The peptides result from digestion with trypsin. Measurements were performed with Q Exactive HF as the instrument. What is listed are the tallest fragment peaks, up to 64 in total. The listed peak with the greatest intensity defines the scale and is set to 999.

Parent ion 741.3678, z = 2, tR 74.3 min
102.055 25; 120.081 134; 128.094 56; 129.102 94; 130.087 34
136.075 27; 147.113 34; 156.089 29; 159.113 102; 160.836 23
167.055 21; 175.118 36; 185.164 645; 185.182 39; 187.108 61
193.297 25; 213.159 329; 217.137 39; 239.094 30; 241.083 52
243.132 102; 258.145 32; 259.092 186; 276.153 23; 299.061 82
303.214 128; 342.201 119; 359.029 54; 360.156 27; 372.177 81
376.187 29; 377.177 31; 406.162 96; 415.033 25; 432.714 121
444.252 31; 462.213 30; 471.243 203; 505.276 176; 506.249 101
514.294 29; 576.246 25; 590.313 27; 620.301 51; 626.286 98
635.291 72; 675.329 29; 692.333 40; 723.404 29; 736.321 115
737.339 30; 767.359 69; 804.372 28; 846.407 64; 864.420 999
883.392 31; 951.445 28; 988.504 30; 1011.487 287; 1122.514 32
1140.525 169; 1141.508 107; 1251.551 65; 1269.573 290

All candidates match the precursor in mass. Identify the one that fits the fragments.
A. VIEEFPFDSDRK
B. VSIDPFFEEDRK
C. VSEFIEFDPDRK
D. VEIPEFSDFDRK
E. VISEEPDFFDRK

A fits best. Totals of matched b and y ions: 15 for A, 3 for B, 3 for C, 5 for D and 5 for E.

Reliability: almost certain, 99%
Fragment annotation: {"y1 +K": 147.11, "y2 +R": 303.21, "y4 +SD": 505.28, "y5 +D": 620.30, "y6 +F": 767.36, "y7 +P": 864.42, "y7++": 432.71, "y8 +F": 1011.49, "y8++": 506.25, "y9 +E": 1140.53, "y10 +E": 1269.57, "y10++": 635.29, "b2 +VI": 213.16, "b3 +E": 342.20, "b4 +E": 471.24, "y1-H2O": 129.10, "y1-NH3": 130.09, "y7-H2O": 846.41, "y9-H2O": 1122.51, "y10-H2O": 1251.55, "y10-H2O++": 626.29, "a2": 185.16, "int EE-H2O": 241.08, "int IE": 243.13, "int EE": 259.09, "int PFD": 360.16, "int IEE": 372.18, "int EEF": 406.16, "immonium E": 102.06, "immonium F": 120.08}